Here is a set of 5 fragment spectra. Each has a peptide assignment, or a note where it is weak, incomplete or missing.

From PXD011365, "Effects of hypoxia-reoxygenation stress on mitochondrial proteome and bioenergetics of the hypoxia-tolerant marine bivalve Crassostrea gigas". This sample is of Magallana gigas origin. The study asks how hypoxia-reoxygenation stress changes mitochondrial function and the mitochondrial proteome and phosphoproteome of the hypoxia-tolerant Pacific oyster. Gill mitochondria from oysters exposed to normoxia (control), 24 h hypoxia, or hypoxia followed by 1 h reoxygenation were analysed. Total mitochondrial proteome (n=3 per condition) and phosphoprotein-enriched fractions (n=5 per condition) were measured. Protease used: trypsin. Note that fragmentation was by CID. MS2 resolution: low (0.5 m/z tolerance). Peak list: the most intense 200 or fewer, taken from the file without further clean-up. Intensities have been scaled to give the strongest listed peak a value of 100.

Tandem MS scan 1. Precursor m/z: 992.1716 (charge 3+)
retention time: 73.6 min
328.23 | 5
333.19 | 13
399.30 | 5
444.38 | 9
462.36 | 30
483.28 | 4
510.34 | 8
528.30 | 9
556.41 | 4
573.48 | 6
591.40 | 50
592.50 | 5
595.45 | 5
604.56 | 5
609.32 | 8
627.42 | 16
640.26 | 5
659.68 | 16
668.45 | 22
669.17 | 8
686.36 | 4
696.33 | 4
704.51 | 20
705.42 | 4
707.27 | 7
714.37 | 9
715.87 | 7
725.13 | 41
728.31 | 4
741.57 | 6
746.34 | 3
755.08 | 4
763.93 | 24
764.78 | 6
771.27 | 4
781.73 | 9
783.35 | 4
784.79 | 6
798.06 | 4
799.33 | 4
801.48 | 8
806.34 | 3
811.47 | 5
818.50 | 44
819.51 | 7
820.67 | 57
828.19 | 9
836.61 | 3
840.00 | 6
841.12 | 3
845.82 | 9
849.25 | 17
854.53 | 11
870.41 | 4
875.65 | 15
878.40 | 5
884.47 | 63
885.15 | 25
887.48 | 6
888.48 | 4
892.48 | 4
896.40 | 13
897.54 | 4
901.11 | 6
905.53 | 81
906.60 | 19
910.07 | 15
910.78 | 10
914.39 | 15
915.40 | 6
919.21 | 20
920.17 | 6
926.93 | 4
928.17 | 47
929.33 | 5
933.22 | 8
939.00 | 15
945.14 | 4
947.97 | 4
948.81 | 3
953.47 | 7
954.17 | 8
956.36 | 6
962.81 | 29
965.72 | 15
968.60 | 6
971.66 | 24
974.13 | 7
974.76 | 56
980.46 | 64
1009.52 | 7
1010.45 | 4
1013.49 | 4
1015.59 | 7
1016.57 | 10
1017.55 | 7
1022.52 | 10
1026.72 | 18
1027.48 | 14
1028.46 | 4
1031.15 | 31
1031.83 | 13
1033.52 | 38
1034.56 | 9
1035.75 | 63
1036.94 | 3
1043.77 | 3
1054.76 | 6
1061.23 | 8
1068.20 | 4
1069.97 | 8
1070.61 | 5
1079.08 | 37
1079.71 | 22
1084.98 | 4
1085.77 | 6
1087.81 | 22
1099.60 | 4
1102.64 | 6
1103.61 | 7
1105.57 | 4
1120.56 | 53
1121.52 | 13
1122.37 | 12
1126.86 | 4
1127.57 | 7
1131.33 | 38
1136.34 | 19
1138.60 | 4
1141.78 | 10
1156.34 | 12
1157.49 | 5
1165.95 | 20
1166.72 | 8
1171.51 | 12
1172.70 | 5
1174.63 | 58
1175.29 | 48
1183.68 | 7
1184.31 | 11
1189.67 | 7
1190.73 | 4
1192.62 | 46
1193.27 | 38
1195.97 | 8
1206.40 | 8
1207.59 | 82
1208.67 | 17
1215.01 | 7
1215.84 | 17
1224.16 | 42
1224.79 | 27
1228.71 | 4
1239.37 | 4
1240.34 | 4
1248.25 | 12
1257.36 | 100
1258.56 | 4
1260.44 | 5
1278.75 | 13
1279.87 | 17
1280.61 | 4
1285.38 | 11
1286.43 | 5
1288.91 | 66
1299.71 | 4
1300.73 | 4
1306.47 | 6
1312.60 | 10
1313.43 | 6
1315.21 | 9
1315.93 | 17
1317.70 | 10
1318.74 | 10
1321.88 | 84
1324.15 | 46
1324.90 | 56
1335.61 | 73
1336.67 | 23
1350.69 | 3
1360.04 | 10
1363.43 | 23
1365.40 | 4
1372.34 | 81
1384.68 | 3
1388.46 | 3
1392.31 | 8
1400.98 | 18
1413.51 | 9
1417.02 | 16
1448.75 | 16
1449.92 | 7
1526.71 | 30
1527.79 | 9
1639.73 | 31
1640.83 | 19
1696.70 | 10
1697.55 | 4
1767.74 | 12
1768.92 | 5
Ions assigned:
m/z 333.19: y_3
m/z 462.36: y_4
m/z 591.40: y_5
m/z 704.51: y_6
m/z 818.50: y_7
m/z 905.53: y_8
m/z 1033.52: y_9
m/z 1120.56: y_10
m/z 1207.59: y_11
m/z 1278.75: y_12
m/z 1335.61: y_13
m/z 668.45: y_13^2
m/z 1448.75: y_14
m/z 781.73: y_15^2
m/z 845.82: y_16^2
m/z 910.07: y_17^2
m/z 974.76: y_18^2
m/z 1031.15: y_19^2
m/z 1087.81: y_20^2
m/z 1131.33: y_21^2
m/z 1174.63: y_22^2
m/z 1224.16: y_23^2
m/z 1288.91: y_24^2
m/z 1324.15: y_25^2
m/z 1360.04: y_26^2
m/z 1417.02: y_28^2
m/z 328.23: b_5
m/z 399.30: b_6
m/z 528.30: b_7
m/z 627.42: b_8
m/z 714.37: b_9
m/z 914.39: b_11
m/z 763.93: b_16^2
m/z 820.67: b_17^2
m/z 849.25: b_18^2
m/z 884.47: b_19^2
m/z 928.17: b_20^2
m/z 971.66: b_21^2
m/z 1035.75: b_22^2
m/z 1079.08: b_23^2
m/z 1136.34: b_24^2
m/z 1192.62: b_25^2
m/z 1257.36: b_26^2
m/z 1321.88: b_27^2
m/z 1372.34: b_28^2
m/z 1400.98: b_29^2
m/z 887.48: y_8-18
m/z 1279.87: y_24-18^2
m/z 609.32: b_8-18
m/z 696.33: b_9-18
m/z 1009.52: b_12-18
m/z 1138.60: b_13-18
m/z 875.65: b_19-18^2
m/z 919.21: b_20-18^2
m/z 1026.72: b_22-18^2
m/z 1248.25: b_26-18^2
m/z 1363.43: b_28-18^2
m/z 592.50: y_5 isotope
m/z 705.42: y_6 isotope
m/z 819.51: y_7 isotope
m/z 906.60: y_8 isotope
m/z 915.40: b_11 isotope
m/z 1010.45: b_12-18 isotope
m/z 1034.56: y_9 isotope
m/z 1121.52: y_10 isotope
m/z 1208.67: y_11 isotope
m/z 1336.67: y_13 isotope
m/z 1449.92: y_14 isotope
Sequences that fit:
  AAGGAAEVSSILEEKILGASSQSNLEETGR (confidence 99%)
PTMs: none

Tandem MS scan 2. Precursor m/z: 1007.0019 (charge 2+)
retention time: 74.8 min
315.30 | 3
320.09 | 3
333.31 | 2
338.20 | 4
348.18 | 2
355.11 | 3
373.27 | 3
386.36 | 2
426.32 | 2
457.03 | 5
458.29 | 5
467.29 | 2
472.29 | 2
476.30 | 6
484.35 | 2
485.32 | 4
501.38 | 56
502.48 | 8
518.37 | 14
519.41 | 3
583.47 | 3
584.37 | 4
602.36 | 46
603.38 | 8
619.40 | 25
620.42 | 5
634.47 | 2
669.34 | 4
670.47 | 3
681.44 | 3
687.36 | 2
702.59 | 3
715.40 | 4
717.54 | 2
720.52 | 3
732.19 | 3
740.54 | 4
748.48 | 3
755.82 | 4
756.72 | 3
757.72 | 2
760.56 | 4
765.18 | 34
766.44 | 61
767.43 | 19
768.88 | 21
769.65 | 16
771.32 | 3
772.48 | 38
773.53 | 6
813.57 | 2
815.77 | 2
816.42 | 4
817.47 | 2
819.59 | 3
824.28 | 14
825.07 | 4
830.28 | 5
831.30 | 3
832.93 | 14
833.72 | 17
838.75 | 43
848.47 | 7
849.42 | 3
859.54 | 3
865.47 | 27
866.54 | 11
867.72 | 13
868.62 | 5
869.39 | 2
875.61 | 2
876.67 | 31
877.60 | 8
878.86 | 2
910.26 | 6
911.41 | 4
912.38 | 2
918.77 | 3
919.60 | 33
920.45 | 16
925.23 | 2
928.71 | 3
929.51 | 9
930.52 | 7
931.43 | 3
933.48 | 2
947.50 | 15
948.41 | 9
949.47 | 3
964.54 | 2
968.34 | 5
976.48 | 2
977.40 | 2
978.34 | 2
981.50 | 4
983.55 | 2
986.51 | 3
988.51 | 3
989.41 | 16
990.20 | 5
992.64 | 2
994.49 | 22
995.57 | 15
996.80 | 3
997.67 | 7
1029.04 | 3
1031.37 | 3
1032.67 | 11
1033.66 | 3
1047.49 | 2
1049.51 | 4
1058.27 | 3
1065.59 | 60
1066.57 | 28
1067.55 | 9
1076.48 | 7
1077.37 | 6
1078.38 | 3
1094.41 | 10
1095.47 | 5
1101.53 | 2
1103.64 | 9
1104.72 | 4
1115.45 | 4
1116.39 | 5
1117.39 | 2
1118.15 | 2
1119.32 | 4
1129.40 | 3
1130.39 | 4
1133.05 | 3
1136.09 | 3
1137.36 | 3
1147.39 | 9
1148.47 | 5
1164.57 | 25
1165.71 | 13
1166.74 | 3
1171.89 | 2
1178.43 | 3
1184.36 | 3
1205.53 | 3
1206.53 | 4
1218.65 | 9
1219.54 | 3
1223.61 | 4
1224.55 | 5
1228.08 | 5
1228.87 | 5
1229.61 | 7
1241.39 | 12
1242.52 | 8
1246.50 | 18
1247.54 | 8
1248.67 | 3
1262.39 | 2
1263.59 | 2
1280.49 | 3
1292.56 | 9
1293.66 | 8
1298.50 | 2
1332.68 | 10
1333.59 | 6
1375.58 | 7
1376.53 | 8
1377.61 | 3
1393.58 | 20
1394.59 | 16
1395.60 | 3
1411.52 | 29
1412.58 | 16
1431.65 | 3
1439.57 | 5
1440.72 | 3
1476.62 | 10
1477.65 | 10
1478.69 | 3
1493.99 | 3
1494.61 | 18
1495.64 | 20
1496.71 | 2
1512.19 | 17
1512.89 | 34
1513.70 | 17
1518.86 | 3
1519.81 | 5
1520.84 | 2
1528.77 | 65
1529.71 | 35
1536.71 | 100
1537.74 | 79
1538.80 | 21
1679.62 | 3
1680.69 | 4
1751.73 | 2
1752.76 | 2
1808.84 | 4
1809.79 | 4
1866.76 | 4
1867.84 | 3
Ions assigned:
m/z 333.31: y_3
m/z 518.37: y_5
m/z 619.40: y_6
m/z 766.44: y_7
m/z 865.47: y_8
m/z 994.49: y_9
m/z 1065.59: y_10
m/z 1164.57: y_11
m/z 1292.56: y_12
m/z 1536.71: y_14
m/z 768.88: y_14^2
m/z 832.93: y_15^2
m/z 876.67: y_16^2
m/z 348.18: b_3
m/z 476.30: b_4
m/z 947.50: b_8
m/z 1147.39: b_10
m/z 1246.50: b_11
m/z 1393.58: b_12
m/z 1494.61: b_13
m/z 1808.84: b_16
m/z 602.36: y_6-17
m/z 976.48: y_9-18
m/z 1047.49: y_10-18
m/z 1518.86: y_14-18
m/z 458.29: b_4-18
m/z 929.51: b_8-18
m/z 1229.61: b_11-17
m/z 1476.62: b_13-18
m/z 919.60: a_8
m/z 1218.65: a_11
m/z 519.41: y_5 isotope
m/z 603.38: y_6-17 isotope
m/z 620.42: y_6 isotope
m/z 767.43: y_7 isotope
m/z 866.54: y_8 isotope
m/z 948.41: b_8 isotope
m/z 995.57: y_9 isotope
m/z 1066.57: y_10 isotope
m/z 1148.47: b_10 isotope
m/z 1165.71: y_11 isotope
m/z 1247.54: b_11 isotope
m/z 1293.66: y_12 isotope
m/z 1394.59: b_12 isotope
m/z 1477.65: b_13-18 isotope
m/z 1495.64: b_13 isotope
m/z 1537.74: y_14 isotope
m/z 1809.79: b_16 isotope
Sequences that fit:
  FLSQPFQVAEVFTGQEGK isolated at M+1 (confidence 85%)
PTMs: none

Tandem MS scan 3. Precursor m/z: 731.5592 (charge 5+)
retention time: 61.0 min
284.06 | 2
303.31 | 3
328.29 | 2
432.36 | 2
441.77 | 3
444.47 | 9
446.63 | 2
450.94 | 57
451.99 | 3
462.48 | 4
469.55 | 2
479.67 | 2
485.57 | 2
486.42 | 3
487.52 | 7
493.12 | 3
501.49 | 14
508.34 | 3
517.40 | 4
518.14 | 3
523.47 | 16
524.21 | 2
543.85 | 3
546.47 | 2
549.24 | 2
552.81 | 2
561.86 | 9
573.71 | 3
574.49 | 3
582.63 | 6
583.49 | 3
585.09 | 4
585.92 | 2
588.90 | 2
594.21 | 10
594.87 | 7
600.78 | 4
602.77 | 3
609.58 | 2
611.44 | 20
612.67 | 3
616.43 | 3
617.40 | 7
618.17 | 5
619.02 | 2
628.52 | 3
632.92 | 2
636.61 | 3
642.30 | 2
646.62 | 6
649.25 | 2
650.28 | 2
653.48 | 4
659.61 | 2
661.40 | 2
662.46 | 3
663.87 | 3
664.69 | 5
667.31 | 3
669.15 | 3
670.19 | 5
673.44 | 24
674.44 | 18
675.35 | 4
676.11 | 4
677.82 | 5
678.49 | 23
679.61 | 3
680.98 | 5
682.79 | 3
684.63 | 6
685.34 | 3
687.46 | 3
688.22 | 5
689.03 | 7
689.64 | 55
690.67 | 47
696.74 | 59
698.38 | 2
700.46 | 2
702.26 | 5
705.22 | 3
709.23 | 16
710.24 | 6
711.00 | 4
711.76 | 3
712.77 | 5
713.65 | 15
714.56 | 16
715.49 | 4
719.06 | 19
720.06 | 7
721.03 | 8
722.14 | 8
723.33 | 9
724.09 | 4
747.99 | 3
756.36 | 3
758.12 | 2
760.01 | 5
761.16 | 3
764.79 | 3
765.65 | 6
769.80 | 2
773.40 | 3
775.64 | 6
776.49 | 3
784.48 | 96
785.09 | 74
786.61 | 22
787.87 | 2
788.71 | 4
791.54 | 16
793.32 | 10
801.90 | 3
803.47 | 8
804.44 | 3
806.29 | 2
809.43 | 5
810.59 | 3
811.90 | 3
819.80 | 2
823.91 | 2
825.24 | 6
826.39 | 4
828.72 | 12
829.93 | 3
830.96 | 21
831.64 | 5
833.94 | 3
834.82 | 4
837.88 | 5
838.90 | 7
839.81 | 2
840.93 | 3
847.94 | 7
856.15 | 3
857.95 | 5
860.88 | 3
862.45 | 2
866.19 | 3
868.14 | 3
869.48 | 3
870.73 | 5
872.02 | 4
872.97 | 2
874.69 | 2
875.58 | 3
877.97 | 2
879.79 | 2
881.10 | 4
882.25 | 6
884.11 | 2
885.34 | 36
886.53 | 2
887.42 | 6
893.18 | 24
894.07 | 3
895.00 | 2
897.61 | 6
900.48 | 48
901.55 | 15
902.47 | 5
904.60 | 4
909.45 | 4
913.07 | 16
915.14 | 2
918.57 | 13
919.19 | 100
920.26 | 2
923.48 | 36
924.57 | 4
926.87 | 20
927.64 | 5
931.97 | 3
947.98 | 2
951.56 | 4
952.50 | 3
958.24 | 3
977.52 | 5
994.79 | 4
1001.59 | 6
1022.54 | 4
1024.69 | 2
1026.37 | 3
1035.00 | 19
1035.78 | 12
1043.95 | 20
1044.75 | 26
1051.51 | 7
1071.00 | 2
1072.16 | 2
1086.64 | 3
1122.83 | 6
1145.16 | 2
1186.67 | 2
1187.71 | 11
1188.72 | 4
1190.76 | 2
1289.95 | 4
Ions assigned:
m/z 803.47: y_7
m/z 900.48: y_8
m/z 450.94: y_8^2
m/z 501.49: y_9^2
m/z 1043.95: y_19^2
m/z 696.74: y_19^3
m/z 809.43: b_7
m/z 678.49: b_12^2
m/z 784.48: b_14^2
m/z 919.19: b_17^2
m/z 793.32: b_22^3
m/z 830.96: b_23^3
m/z 885.34: b_24^3
m/z 1035.00: y_19-18^2
m/z 804.44: y_7 isotope
m/z 810.59: b_7 isotope
m/z 901.55: y_8 isotope
Sequences that fit:
  HAHGDQYKATDMVIPGN[+0.9840]GKLELIYTPEGGQEQR (confidence 60%)
  HAHGDQYKATDMVIPGNGKLELIYTPEGGQEQR isolated at M+1 (confidence 10%)

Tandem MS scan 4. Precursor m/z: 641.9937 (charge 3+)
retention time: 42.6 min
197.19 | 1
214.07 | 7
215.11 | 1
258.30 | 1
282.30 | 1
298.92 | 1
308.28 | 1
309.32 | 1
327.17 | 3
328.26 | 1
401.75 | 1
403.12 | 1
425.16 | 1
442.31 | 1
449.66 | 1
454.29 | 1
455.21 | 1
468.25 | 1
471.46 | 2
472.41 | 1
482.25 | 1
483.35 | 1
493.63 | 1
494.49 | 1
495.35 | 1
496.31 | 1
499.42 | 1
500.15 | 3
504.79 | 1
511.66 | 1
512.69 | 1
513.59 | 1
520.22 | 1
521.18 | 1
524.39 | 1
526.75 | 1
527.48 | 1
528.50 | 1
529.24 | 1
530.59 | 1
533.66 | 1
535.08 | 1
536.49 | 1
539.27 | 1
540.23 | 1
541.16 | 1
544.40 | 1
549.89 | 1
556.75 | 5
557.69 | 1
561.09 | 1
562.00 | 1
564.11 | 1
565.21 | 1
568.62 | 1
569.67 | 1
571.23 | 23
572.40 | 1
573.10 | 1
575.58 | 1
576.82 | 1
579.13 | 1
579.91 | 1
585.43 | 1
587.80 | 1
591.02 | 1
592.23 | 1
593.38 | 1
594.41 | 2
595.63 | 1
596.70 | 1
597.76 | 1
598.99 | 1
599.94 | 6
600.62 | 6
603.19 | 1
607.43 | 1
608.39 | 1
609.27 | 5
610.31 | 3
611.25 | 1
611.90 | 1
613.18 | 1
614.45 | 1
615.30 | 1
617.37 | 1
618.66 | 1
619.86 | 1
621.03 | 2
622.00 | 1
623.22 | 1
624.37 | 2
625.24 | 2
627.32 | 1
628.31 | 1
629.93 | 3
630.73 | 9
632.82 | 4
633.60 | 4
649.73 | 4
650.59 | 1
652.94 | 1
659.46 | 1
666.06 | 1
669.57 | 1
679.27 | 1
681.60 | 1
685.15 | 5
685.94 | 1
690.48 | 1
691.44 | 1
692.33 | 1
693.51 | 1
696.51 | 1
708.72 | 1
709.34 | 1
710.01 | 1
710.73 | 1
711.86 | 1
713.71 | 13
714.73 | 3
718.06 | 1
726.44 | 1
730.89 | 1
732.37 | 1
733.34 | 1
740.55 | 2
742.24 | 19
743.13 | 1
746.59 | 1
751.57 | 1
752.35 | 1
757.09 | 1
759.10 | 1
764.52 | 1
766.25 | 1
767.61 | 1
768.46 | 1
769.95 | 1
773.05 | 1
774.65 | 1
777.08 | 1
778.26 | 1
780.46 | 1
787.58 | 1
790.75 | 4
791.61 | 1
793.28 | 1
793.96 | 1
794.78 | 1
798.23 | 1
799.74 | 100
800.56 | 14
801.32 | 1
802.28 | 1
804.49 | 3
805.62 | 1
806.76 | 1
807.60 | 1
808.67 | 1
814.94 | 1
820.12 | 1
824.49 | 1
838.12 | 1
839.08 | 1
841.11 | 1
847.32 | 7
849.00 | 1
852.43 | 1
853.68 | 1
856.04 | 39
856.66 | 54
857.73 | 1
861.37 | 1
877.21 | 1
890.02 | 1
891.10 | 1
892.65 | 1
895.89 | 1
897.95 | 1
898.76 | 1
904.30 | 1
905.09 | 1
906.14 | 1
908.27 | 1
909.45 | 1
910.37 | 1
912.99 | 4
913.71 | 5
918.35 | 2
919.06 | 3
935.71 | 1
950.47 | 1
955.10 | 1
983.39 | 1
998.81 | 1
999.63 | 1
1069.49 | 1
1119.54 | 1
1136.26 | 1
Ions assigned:
m/z 594.41: y_6
m/z 804.49: y_8
m/z 500.15: y_10^2
m/z 556.75: y_11^2
m/z 599.94: y_12^2
m/z 649.73: y_13^2
m/z 685.15: y_14^2
m/z 713.71: y_15^2
m/z 742.24: y_16^2
m/z 799.74: y_17^2
m/z 856.04: y_18^2
m/z 571.23: y_18^3
m/z 912.99: y_19^2
m/z 214.07: b_2
m/z 327.17: b_3
m/z 805.62: y_8 isotope
Sequences that fit:
  VNIN[+0.9840]GGAVSIGHPIGM[+15.9949]SGAR (confidence 90%)
PTMs: deamidation on N4 and oxidation on M16

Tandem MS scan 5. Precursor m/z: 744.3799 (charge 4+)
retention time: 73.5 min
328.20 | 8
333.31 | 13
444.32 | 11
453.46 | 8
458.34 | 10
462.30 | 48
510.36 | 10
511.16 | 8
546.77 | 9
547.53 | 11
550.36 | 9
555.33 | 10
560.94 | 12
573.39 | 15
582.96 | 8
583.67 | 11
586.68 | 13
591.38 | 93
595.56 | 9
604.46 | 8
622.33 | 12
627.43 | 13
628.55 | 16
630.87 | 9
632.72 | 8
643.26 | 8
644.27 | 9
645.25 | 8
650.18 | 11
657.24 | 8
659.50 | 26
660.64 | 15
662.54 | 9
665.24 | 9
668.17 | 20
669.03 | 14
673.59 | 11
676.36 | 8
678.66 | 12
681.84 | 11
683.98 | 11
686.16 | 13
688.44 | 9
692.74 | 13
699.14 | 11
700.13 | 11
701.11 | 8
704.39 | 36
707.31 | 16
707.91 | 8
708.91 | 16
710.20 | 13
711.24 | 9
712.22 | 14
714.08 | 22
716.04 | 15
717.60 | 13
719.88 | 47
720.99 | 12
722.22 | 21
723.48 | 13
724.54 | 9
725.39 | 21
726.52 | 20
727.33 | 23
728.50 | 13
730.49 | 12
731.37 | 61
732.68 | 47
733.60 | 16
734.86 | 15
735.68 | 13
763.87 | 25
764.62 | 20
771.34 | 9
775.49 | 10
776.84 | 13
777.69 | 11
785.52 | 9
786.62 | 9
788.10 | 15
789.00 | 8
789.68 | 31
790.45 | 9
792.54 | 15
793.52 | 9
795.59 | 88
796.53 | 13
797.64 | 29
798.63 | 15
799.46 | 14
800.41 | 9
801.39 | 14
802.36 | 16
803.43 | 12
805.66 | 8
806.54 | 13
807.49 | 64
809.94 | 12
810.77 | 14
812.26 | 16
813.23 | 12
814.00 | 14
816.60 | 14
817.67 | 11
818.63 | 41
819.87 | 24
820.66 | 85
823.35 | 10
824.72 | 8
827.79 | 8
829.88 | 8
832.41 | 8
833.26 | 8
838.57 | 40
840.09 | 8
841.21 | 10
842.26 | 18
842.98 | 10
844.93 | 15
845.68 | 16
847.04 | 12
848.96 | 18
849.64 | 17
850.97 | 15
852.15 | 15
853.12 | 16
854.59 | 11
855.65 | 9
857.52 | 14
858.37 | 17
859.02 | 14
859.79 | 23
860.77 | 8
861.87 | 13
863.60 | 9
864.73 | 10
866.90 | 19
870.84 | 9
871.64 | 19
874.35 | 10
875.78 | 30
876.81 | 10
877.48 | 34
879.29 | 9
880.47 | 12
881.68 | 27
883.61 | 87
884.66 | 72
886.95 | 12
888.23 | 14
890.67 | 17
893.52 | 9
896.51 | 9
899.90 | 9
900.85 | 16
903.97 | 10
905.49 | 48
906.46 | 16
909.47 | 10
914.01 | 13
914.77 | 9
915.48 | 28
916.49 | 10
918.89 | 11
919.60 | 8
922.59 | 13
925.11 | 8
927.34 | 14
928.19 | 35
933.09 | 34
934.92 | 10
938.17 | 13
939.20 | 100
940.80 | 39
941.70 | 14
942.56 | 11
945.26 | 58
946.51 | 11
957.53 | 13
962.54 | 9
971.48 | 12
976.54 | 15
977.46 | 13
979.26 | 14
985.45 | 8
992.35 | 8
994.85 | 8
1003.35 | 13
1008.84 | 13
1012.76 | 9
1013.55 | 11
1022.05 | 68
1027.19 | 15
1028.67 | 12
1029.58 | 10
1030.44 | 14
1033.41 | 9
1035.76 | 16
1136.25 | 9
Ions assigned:
m/z 333.31: y_3
m/z 462.30: y_4
m/z 591.38: y_5
m/z 704.39: y_6
m/z 818.63: y_7
m/z 905.49: y_8
m/z 604.46: y_11^2
m/z 845.68: y_16^2
m/z 945.26: y_28^3
m/z 328.20: b_5
m/z 627.43: b_8
m/z 820.66: b_17^2
m/z 928.19: b_20^2
m/z 1035.76: b_22^2
m/z 1136.25: b_24^2
m/z 840.09: b_18-18^2
m/z 906.46: y_8 isotope
Sequences that fit:
  AAGGAAEVSSILEEKILGASSQSNLEETGR (confidence 99%)
PTMs: none